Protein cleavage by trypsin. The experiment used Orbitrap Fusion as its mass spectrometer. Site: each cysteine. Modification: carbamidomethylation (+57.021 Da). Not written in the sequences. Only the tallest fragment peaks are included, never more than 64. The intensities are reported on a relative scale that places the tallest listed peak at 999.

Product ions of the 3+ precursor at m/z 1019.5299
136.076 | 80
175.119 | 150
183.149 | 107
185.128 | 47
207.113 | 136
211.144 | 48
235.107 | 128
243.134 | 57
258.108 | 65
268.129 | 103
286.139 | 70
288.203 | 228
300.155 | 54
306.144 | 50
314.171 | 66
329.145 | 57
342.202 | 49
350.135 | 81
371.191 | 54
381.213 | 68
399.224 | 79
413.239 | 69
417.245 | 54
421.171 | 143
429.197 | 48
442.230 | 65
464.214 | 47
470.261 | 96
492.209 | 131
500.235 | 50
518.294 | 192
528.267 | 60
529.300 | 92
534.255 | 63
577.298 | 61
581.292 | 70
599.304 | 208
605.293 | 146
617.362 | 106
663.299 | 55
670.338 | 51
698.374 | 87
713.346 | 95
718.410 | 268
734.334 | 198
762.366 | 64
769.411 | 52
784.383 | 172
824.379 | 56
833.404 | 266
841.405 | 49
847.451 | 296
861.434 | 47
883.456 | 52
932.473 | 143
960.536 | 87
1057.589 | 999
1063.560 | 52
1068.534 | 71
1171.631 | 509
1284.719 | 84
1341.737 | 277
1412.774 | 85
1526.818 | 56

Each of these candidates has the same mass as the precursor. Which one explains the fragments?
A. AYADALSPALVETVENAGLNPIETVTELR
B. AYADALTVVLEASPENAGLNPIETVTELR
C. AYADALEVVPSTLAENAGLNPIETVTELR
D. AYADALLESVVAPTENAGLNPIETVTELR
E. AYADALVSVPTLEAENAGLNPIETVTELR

The answer is C. Number of matched b and y ions: 20 for A, 20 for B, 23 for C, 20 for D and 20 for E.

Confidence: firm, 99%
Assignments: {"y(9)": 1057.589, "y(10)": 1171.631, "y(7)": 847.451, "y(12)": 1341.737, "y(6)": 718.410, "b(8)": 833.404, "y(2)": 288.203, "PSTLAE internal": 599.304, "b(7)": 734.334, "y(4)": 518.294, "y(1)": 175.119, "b(6)": 605.293, "b(9)": 932.473, "b(4)": 421.171, "a(2)": 207.113, "b(5)": 492.209, "b(2)": 235.107, "PI-CO internal": 183.149, "y(5)": 617.362, "PST-H2O internal": 268.129, "PSTLA internal": 470.261, "y(9)²⁺": 529.300, "y(13)-NH3²⁺": 698.374, "y(8)": 960.536, "y(13)": 1412.774, "y(11)": 1284.719, "YAD internal": 350.135, "imm. Y": 136.076, "PSTL internal": 399.224, "PST internal": 286.139, "ALEV internal": 413.239, "ALE internal": 314.171, "ADA internal": 258.108, "a(6)": 577.298, "LE internal": 243.134, "y(14)": 1526.818, "y(3)": 417.245, "ADAL internal": 371.191, "DAL internal": 300.155, "b(3)": 306.144, "LEV internal": 342.202, "DALE internal": 429.197, "PI internal": 211.144, "AL internal": 185.128, "a(5)": 464.214}